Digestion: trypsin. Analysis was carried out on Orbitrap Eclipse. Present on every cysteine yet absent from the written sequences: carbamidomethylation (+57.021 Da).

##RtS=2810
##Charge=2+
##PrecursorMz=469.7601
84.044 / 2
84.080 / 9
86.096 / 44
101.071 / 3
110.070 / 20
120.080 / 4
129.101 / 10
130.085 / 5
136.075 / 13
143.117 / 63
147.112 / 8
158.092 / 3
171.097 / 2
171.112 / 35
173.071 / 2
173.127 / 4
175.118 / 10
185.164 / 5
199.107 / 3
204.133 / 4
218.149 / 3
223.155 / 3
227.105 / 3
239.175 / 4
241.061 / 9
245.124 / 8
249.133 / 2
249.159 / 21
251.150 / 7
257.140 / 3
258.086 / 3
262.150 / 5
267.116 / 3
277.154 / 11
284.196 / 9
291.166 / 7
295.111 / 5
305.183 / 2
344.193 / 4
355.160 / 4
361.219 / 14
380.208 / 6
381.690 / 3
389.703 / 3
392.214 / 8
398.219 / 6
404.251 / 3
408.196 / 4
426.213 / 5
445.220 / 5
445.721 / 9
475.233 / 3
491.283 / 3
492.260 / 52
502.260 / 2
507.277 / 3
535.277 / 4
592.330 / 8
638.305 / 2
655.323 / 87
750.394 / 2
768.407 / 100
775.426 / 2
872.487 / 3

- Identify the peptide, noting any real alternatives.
  1. AVLYMVSR 0.99

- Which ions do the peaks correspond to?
  86.096	imm L/I
136.075	imm Y
143.117	a2
158.092	y1-NH3
171.112	b2
175.118	y1
245.124	y2-NH3
249.159	internal LY-CO
262.150	y2
267.116	internal YM-CO
277.154	internal LY
284.196	b3
295.111	internal YM
344.193	y3-NH3
361.219	y3
408.196	internal LYM
475.233	y4-NH3
492.260	y4
655.323	y5
750.394	y6-H2O
768.407	y6
Likely co-fragmented peptide: HLFHPEQLISGK [z=3] - y1 147.112, y2 204.133, b2 251.150, y3 291.166, b3 398.219, y4 404.251, b4 535.277